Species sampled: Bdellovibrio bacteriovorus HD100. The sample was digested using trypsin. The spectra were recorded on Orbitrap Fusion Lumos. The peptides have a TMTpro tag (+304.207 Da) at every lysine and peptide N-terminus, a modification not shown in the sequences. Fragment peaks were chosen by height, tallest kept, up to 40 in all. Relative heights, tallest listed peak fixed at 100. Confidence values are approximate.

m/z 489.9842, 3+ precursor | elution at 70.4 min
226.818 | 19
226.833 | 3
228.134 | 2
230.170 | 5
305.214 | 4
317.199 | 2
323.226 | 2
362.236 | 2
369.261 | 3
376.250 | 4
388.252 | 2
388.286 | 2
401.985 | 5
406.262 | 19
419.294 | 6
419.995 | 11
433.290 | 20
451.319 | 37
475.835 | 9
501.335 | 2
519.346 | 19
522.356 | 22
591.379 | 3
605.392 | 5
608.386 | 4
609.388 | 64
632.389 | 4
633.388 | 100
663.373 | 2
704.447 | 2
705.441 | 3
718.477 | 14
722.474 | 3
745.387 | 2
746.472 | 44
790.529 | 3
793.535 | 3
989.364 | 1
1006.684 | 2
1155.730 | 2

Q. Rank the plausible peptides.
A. TLNLISAK, 0.99

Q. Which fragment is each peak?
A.
451.319  y1
522.356  y2
609.388  y3
722.474  y4
406.262  b1
519.346  b2
633.388  b3
746.472  b4
591.379  y3-H2O
705.441  y4-NH3
501.335  b2-H2O
605.392  a3
718.477  a4
228.134  LN internal
305.214  cleaved tag

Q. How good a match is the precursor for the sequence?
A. Theory gives m/z 489.9845; the error is then -0.7 ppm.

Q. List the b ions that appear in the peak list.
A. b1, b2, b3 and b4.